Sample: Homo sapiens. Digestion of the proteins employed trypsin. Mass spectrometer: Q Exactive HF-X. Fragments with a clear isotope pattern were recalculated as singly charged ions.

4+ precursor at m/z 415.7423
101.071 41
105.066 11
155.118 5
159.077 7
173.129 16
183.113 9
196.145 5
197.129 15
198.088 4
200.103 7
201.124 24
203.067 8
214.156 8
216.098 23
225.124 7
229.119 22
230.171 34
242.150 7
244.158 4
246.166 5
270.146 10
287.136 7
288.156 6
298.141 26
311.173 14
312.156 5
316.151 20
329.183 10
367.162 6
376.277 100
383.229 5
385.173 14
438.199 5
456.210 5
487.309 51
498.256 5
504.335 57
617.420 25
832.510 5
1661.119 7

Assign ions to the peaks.
376.277 -> y1 +K(tmt), 504.335 -> y2 +Q, 617.420 -> y3 +L, 832.510 -> y5 +SQ, 229.119 -> b2 +ID, 316.151 -> b3 +S, 487.309 -> y2-NH3, 244.158 -> y2-NH3++, 298.141 -> b3-H2O, 498.256 -> b5-H2O, 201.124 -> a2, 288.156 -> a3, 159.077 -> int. SA, 198.088 -> int. SQ-H2O, 200.103 -> int. AQ, 203.067 -> int. DS, 214.156 -> int. QL-CO, 216.098 -> int. SQ, 242.150 -> int. QL, 287.136 -> int. SAQ, 311.173 -> int. QLS-H2O, 329.183 -> int. QLS, 101.071 -> imm Q, 230.171 -> whole tag

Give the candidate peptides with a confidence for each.
IDSLSAQLSQLQK(tmt)
Probability correct: 0.99
Other candidates: none

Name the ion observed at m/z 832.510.
For m/z 832.510, the assignment is y5: the last 5 residues (SQLQK), charge 1+.

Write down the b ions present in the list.
b2 and b3.

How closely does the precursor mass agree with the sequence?
The mass error is -0.3 ppm, as the calculated m/z is 415.7424.